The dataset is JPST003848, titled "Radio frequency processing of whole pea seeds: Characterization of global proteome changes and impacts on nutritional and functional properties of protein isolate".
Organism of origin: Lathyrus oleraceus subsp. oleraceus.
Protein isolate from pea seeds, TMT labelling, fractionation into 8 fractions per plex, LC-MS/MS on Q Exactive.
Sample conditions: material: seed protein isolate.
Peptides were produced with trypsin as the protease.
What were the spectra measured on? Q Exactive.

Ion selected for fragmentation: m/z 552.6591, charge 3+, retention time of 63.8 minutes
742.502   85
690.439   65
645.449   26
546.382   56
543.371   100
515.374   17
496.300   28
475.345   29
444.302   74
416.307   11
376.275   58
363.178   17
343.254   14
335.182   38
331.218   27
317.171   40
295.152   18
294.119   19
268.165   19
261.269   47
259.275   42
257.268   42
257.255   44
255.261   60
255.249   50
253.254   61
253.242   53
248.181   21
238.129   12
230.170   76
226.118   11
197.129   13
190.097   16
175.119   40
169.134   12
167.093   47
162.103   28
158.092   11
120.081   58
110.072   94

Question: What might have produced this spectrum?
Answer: [+229.1629]-TLVFVNAWAIHR
Confidence: very strong, 99%
Lower-ranked matches: none in contention

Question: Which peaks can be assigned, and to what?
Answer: imm H (110.072); imm F (120.081); y1-NH3 (158.092); y1 (175.119); whole tag (230.170); y2-NH3 (295.152); b1 (331.218); a2 (416.307); b2 (444.302); y4 (496.300); a3 (515.374); b3 (543.371); b4 (690.439)

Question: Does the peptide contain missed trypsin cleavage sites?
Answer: Zero.

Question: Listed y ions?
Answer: y1 and y4.

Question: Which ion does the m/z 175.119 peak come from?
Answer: The ion observed at m/z 175.119 is y1. It represents the last residue (R), charge 1+.